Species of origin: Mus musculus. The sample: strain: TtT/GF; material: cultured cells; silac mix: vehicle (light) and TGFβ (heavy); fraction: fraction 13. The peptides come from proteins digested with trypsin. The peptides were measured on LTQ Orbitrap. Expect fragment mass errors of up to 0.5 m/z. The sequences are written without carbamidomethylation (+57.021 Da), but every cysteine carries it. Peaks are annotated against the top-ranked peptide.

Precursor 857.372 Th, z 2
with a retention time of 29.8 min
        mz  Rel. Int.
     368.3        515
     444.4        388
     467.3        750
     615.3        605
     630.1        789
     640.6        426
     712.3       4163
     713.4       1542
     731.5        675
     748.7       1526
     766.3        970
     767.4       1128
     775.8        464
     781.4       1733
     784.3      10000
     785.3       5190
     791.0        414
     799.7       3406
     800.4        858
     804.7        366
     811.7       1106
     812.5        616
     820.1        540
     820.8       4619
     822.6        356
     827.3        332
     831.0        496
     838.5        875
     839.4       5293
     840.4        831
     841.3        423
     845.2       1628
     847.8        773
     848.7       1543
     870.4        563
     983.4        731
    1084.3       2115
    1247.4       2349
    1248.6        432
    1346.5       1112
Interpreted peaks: y10-H2O++ = 615.3, b5 = 630.1, y12++ = 731.5, b13++ = 781.4, y13++ = 799.7, y8 = 983.4, y9 = 1084.3, y10 = 1247.4, y10 isotope = 1248.6, y11 = 1346.5
Match: DHDVYTGNCAHYQK[Label:13C(6)], 99%
PTMs: a heavy SILAC label on K14
Chemical formula: C66[13C]6H102N22O25S
Calculated monoisotopic mass: 1712.7308 Da
Explained intensity: 22%
Cleavages seen: 7 of 13
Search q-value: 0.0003
Organism: Mus musculus
Residues the ladder does not order: G7-Q13